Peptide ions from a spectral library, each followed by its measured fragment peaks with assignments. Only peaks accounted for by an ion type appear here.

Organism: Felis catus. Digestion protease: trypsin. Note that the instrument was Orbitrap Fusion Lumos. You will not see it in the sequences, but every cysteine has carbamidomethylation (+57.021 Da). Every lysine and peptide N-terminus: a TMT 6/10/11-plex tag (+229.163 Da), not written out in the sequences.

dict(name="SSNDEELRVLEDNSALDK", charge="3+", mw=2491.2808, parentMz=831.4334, peak_mz=[230.17, 317.20, 376.27, 491.30, 580.79, 604.38, 633.30, 675.42, 751.39, 762.34, 762.45, 801.45, 808.90, 825.43, 863.39, 876.49, 891.38, 930.49, 991.52, 1004.47, 1059.01, 1088.54, 1120.56, 1143.54, 1160.57, 1233.64], h=[81, 16, 100, 17, 13, 14, 53, 9, 15, 14, 38, 47, 92, 31, 9, 42, 42, 34, 15, 9, 61, 9, 12, 15, 28, 12], annotation=["whole tag", "b1", "y1", "y2", "b8^2+", "y3", "b4", "y4", "b11^2+", "b5", "y5", "y12^2+", "b12^2+", "p-H2O^3+", "a6", "y6", "b6", "y14^2+", "y7", "b7", "b17^2+", "y17^2+", "y8", "b8-NH3", "b8", "y9"])
Confidence: 99%

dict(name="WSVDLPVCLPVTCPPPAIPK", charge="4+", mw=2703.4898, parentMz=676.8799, peak_mz=[133.04, 169.10, 169.13, 195.11, 197.13, 230.17, 237.17, 266.15, 280.16, 298.18, 357.16, 363.20, 376.28, 379.23, 416.25, 426.28, 458.21, 470.24, 473.33, 474.81, 476.29, 503.28, 555.26, 586.41, 602.35, 657.45, 717.38, 754.50, 802.47, 830.46, 851.55, 927.51, 948.61, 1026.58, 1186.61, 1187.61, 1299.69, 1300.70], h=[12, 4, 13, 5, 10, 10, 13, 20, 8, 6, 8, 10, 15, 6, 3, 20, 7, 3, 100, 21, 10, 4, 4, 5, 3, 3, 62, 18, 3, 70, 13, 3, 14, 14, 7, 7, 7, 7], annotation=["immonium C(cam)", "internal PA", "internal PV-CO", "internal PP", "internal PV", "whole tag", "y2^2+", "internal PPA", "internal PVT-H2O", "internal PVT", "internal PVC", "internal PPPA", "y1", "internal PPAI", "b1", "y6^2+", "internal PVTC", "internal LPVC", "y2", "y7^2+", "internal PPPAI", "b2", "internal PVTCP", "y3", "b3", "y4", "b4", "y5", "a5", "b5", "y6", "b6", "y7", "b7", "b8", "b8 iso1", "b9", "b9 iso1"])
Confidence: 99%

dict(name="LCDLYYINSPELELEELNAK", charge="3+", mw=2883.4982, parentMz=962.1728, peak_mz=[102.05, 133.04, 136.08, 199.11, 227.10, 230.17, 340.19, 343.25, 376.28, 447.31, 544.33, 561.35, 618.31, 674.44, 731.40, 803.48, 866.46, 894.46, 932.52, 1045.61, 1057.52, 1170.60, 1284.65, 1371.67], h=[11, 13, 40, 13, 21, 100, 17, 11, 100, 44, 21, 59, 27, 36, 41, 28, 17, 75, 27, 16, 83, 56, 24, 20], annotation=["immonium E", "immonium C(cam)", "immonium Y", "internal PE-CO", "internal PE", "whole tag", "internal PEL", "b1", "y1", "y2", "y3-NH3", "y3", "b3", "y4", "b4", "y5", "a5", "b5", "y6", "y7", "b6", "b7", "b8", "b9"])
Confidence: 99%

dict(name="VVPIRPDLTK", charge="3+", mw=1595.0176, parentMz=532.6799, peak_mz=[230.17, 301.24, 329.24, 376.27, 397.77, 401.75, 428.31, 471.28, 477.32, 503.81, 525.36, 576.35, 579.32, 584.86, 590.41, 634.40, 638.44, 777.52, 802.49, 989.60], h=[53, 14, 27, 47, 33, 14, 44, 9, 22, 100, 6, 5, 5, 24, 62, 37, 14, 16, 46, 7], annotation=["whole tag", "a1", "b1", "y1", "b5^2+", "y5^2+", "b2", "y6-NH3^2+", "y2", "b7^2+", "b3", "y8-NH3^2+", "internal PIRPD", "y8^2+", "y3", "y9^2+", "b4", "b5-NH3", "y5", "b7-NH3"])
Confidence: 99%